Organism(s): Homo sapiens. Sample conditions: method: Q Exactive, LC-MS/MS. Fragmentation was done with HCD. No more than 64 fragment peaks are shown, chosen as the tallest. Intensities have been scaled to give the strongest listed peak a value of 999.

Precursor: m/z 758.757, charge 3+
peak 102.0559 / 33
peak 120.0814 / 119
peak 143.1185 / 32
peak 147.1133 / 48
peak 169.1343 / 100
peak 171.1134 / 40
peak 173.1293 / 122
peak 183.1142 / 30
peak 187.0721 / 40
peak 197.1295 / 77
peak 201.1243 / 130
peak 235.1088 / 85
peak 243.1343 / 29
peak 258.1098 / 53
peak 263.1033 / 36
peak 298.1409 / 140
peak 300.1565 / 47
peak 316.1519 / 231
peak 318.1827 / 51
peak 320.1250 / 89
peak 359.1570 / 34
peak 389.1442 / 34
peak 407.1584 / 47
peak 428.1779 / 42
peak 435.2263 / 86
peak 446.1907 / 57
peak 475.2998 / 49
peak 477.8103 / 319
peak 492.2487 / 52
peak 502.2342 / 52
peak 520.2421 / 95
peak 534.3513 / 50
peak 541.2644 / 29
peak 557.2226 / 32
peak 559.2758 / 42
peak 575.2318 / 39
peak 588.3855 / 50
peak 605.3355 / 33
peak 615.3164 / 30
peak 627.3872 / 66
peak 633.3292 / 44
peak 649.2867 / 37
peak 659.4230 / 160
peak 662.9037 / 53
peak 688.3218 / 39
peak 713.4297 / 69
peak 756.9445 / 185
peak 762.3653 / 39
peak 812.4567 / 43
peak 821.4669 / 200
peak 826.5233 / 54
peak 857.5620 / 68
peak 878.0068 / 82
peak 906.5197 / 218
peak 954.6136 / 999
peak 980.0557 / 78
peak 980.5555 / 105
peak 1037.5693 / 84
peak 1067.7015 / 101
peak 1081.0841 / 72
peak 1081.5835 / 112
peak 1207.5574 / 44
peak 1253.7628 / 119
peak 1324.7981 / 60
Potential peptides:
1) LSDFGLESTAGEIPVVAIRTAK (99%)
Modified residues: none; Elemental formula: C101H168N26O33; Calculated mass: 2273.2267 Da; Organism: Homo sapiens
Peak identities: {"y(9)": 954.6136, "y(9)^2": 477.8103, "b(3)": 316.1519, "y(18)^2": 906.5197, "y(16)^2": 821.4669, "y(15)^2": 756.9445, "y(6)": 659.4230, "b(3)-18": 298.1409, "b(2)": 201.1243, "a(2)": 173.1293, "immonium F": 120.0814, "y(12)": 1253.7628, "y(21)^2 iso1": 1081.5835, "y(19)^2 iso1": 980.5555, "y(10)": 1067.7015, "internal PV-28": 169.1343, "b(5)": 520.2421, "internal DFG": 320.1250, "internal DF-28": 235.1088, "y(20)^2": 1037.5693, "y(17)^2": 878.0068, "y(19)^2": 980.0557, "internal PV": 197.1295, "y(21)^2": 1081.0841, "y(14)^2": 713.4297, "y(8)": 857.5620, "y(12)^2": 627.3872, "y(13)": 1324.7981, "y(13)^2": 662.9037, "internal AGE": 258.1098, "a(5)": 492.2487, "b(5)-18": 502.2342, "internal FGL": 318.1827, "y(10)^2": 534.3513, "y(5)": 588.3855, "y(4)": 475.2998, "y(1)": 147.1133, "internal SDFG": 407.1584, "internal GLE": 300.1565, "b(6)": 633.3292, "b(12)": 1207.5574, "y(16)-18^2": 812.4567, "internal GE": 187.0721, "internal GL": 171.1134, "b(7)": 762.3653, "internal DF": 263.1033, "internal TAGE": 359.1570, "immonium E": 102.0559, "a(6)": 605.3355, "internal GL-28": 143.1185, "b(6)-18": 615.3164, "b(2)-18": 183.1142, "internal LE": 243.1343}